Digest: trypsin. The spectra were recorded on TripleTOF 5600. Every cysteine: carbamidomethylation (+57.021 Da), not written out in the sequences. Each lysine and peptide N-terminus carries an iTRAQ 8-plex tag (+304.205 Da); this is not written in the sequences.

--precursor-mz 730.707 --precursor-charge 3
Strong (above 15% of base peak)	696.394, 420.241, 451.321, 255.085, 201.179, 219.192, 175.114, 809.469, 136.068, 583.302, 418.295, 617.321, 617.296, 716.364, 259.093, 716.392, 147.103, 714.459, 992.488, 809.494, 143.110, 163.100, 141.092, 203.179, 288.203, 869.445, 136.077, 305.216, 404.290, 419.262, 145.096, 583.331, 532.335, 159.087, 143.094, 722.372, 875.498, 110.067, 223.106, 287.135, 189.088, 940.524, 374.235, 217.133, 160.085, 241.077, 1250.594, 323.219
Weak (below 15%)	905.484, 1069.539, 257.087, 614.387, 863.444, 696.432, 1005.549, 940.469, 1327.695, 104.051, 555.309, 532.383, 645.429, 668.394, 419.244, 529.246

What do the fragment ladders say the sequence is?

A precursor at m/z 730.707 with charge 3+ means a neutral mass of 2189.099 Da.

Starting from water plus a proton (19.018), the y series reads from the C-terminus:
y 617.296: +598.278 = a stretch of undetermined residues
y 716.364: +99.068 = V
y 863.444: +147.080 = F
y 992.488: +129.044 = E
Delta mass, final y ion to intact peptide (MH+): 1197.62 = a stretch of undetermined residues

b-ion ladder, read starting at the N-terminus, from a single proton (1.007):
b1 420.241: +419.234 = D with the terminal +304.21
b2 583.302: +163.061 = Y
b3 696.394: +113.092 = L/I
b4 809.469: +113.075 = L/I
b5 940.524: +131.055 = M

From b 940.524, y 992.488 and the neutral mass: 258.10 = possibly E + E

These steps get as far as DYLLM{258.10}EFV{598.278}, leaving the gaps open. Read L as L or I.

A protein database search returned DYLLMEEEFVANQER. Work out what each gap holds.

Gap 258.10 -> EE (258.085)
Gap 598.278 -> ANQER (598.282)
Whole peptide: calculated 2189.062 Da, measured 2189.099.

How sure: near certain
Labelled peaks:
m/z 617.296: y5
m/z 716.364: y6
m/z 863.444: y7
m/z 992.488: y8
m/z 420.241: b1
m/z 583.302: b2
m/z 696.394: b3
m/z 809.469: b4
m/z 940.524: b5
m/z 1069.539: b6
m/z 287.135: y2-NH3
m/z 529.246: y4-NH3
m/z 555.309: a2
m/z 668.394: a3
m/z 104.051: imm M
m/z 136.077: imm Y